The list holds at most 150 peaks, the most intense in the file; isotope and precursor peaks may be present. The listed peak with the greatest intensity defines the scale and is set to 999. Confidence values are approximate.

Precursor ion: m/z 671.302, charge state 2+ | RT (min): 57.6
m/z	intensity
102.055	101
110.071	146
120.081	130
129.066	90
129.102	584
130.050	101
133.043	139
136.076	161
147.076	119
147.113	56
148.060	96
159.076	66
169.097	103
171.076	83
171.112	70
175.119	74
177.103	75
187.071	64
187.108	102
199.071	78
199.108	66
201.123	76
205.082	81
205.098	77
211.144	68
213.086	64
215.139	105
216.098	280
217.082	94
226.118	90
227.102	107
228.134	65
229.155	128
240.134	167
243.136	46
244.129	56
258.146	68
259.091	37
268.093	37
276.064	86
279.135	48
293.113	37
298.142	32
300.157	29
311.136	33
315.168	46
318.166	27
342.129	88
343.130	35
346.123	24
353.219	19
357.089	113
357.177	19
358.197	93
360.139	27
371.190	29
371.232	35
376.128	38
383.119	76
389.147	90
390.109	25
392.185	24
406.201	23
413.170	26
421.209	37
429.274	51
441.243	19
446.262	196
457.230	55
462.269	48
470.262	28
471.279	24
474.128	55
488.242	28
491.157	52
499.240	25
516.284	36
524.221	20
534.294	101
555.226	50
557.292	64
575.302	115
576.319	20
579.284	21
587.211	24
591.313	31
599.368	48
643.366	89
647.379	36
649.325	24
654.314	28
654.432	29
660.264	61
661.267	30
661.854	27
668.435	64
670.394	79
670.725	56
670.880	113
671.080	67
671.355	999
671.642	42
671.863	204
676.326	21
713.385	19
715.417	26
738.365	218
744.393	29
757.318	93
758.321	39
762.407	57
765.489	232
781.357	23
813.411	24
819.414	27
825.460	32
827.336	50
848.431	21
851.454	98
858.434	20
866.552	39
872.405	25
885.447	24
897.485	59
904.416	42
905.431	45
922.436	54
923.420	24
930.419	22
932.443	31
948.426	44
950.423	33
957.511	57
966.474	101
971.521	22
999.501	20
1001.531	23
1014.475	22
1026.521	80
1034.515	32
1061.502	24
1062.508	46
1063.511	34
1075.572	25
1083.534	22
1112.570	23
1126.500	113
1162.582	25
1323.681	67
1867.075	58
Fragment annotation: y1 at 148.060, y2 at 205.082, y3 at 318.166, y4 at 446.262, y5 at 575.302, y6 at 738.365, y7 at 851.454, y8 at 966.474, y9 at 1126.500, b2 at 216.098, b3 at 376.128, b4 at 491.157, y1-H2O at 130.050, y2-H2O at 187.071, y3-H2O at 300.157, y5-H2O at 557.292, b2-NH3 at 199.071, b4-NH3 at 474.128, b5-NH3 at 587.211, internal-C[Carbamidomethyl]DL at 389.147, internal-NC[Carbamidomethyl]D at 390.109, internal-YEK at 421.209, internal-LYEK at 534.294, immonium E at 102.055, immonium C(cam) at 133.043, immonium Y at 136.076
Peptide call: TNC[Carbamidomethyl]DLYEKLGE
Confidence in the match: 99%
Mods: carbamidomethylation on C3
Molecular formula: C56H88N14O22S
Monoisotopic mass: 1340.5918 Da
Matched intensity: 23%
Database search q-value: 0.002
Protein match: Albumin (Alb, P07724)
Position in protein: 414-424
Neutral mass: 1340.589 Da
Stretches of unproven order: T1-N2

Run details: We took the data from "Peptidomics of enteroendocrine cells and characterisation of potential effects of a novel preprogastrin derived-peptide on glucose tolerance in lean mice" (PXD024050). Sample: Mus musculus. The peptides were measured without protease digestion. The spectra were recorded on Q Exactive.